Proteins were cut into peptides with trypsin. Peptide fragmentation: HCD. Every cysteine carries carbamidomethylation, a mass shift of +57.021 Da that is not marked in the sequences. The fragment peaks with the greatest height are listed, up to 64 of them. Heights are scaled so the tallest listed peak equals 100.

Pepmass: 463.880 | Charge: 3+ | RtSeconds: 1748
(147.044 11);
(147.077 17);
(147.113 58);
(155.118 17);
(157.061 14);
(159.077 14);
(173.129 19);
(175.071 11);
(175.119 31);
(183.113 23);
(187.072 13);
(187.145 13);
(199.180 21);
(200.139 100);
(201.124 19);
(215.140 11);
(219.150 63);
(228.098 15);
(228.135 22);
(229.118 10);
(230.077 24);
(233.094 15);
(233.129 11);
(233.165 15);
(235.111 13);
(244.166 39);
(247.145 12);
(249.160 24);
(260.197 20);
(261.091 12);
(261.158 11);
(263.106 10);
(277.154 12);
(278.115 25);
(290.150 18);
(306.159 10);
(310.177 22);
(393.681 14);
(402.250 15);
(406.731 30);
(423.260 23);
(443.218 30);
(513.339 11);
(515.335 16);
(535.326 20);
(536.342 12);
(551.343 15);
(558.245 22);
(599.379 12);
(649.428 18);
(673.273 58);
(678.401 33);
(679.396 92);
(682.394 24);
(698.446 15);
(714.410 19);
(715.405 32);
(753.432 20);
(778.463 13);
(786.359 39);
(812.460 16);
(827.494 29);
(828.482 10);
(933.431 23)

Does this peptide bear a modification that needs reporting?
No.

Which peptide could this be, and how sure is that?
NINDFLDDHMR, probability 0.99

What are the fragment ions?
y1 = 175.119; a2 = 200.139; b2 = 228.135; y2 = 306.159; y6^2+ = 393.681; y3 = 443.218; y4 = 558.245; y5 = 673.273; y6 = 786.359; y7 = 933.431